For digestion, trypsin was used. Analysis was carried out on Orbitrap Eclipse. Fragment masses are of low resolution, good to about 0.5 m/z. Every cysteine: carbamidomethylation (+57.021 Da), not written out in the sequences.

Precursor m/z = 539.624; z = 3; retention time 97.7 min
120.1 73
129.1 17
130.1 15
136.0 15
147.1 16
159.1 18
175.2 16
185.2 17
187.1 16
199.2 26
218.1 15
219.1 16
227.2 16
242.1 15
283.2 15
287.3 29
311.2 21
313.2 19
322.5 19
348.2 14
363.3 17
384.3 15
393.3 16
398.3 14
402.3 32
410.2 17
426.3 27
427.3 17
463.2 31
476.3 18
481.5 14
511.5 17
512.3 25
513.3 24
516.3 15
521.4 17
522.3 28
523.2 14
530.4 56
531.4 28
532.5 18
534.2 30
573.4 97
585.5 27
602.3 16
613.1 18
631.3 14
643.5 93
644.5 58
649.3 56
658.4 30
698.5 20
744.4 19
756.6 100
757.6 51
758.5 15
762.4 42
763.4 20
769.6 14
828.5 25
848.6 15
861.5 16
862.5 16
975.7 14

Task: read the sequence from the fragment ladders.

The precursor ion (m/z 539.624, charge 3+) has a neutral mass of 1615.850 Da.

y series from the C-terminal end, starting value H2O + H+ (19.018):
y1 147.1: +128.1 = K/Q
y2 218.1: +71.0 = A
y4 402.3: +184.2 = a gap (could be A + L/I, or P + S, in either order)
y5 530.4: +128.1 = K/Q
y6 643.5: +113.1 = L/I
y7 756.6: +113.1 = L/I
Taking the last y ion from MH+ leaves 860.3 = an unresolved gap

Beginning at a proton (1.007), read the b ions from the N-terminus:
b? 187.1: +186.1 = a gap (could be W, or A + D, or E + G, or S + V, in either order)
b? 463.2: +276.1 = a gap (could be E + F, or E + M(+15.99), or L/I + Y, in either order)
b? 534.2: +71.0 = A
b? 649.3: +115.1 = D
b? 762.4: +113.1 = L/I
b? 861.5: +99.1 = V

Result: {186.1}{276.1}ADLVLL(K/Q){184.2}A(K/Q), incomplete where a mass is shown. L is written for L/I.

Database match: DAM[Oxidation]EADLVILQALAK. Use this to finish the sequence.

186.1: DA, 186.064 by calculation
276.1: M[Oxidation]E, 276.078 by calculation
184.2: AL, 184.121 by calculation
Whole peptide: calculated 1615.849 Da, measured 1615.850.

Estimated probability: 99%
Assignments: 147.1 -> y1 | 218.1 -> y2 | 402.3 -> y4 | 530.4 -> y5 | 643.5 -> y6 | 322.5 -> y6++ | 756.6 -> y7 | 187.1 -> b2 | 463.2 -> b4 | 534.2 -> b5 | 649.3 -> b6 | 762.4 -> b7 | 861.5 -> b8 | 129.1 -> y1-H2O | 384.3 -> y4-H2O | 512.3 -> y5-H2O | 631.3 -> b6-H2O | 744.4 -> b7-H2O | 159.1 -> a2 | 757.6 -> y7 isotope | 763.4 -> b7 isotope